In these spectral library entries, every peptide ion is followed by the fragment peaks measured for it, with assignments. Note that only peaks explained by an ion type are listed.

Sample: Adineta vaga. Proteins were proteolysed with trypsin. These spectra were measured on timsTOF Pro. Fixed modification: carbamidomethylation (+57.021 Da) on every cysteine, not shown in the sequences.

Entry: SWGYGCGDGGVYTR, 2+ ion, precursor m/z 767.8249
moz:246.124, abundance:22.0, ann:a2
moz:274.120, abundance:32.3, ann:b2
moz:276.165, abundance:7.6, ann:y2
moz:331.141, abundance:52.2, ann:b3
moz:439.229, abundance:24.0, ann:y3
moz:466.208, abundance:23.3, ann:a4
moz:494.200, abundance:22.1, ann:b4
moz:512.713, abundance:8.1, ann:y10-NH3++
moz:521.219, abundance:8.2, ann:y10++
moz:533.215, abundance:7.1, ann:b5-H2O
moz:551.224, abundance:19.6, ann:b5
moz:595.318, abundance:10.1, ann:y5
moz:602.754, abundance:12.6, ann:y11++
moz:622.263, abundance:7.3, ann:y12-H2O++
moz:631.266, abundance:22.7, ann:y12++
moz:652.343, abundance:81.2, ann:y6
moz:711.253, abundance:9.9, ann:b6
moz:715.793, abundance:6.8, ann:y13-NH3++
moz:724.309, abundance:20.2, ann:y13++
moz:758.821, abundance:27.1, ann:precursor-H2O++
moz:824.389, abundance:99.7, ann:y8
moz:984.419, abundance:49.2, ann:y9
moz:1024.419, abundance:6.2, ann:y10-NH3
moz:1041.437, abundance:100.0, ann:y10
moz:1204.500, abundance:9.1, ann:y11
moz:1261.524, abundance:62.5, ann:y12
Confidence in the match: near certain

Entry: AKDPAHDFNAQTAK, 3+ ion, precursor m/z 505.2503
moz:253.095, abundance:7.1, ann:int(HD)
moz:429.247, abundance:6.0, ann:y4-H2O
moz:481.569, abundance:8.2, ann:y13+++
moz:516.243, abundance:13.1, ann:y9++
moz:551.766, abundance:15.2, ann:y10++
moz:600.294, abundance:57.0, ann:y11++
moz:632.329, abundance:22.6, ann:y6
moz:639.799, abundance:10.9, ann:b12-H2O++
moz:657.808, abundance:100.0, ann:y12++
moz:779.407, abundance:10.7, ann:y7
moz:894.437, abundance:25.6, ann:y8
Confidence in the match: near certain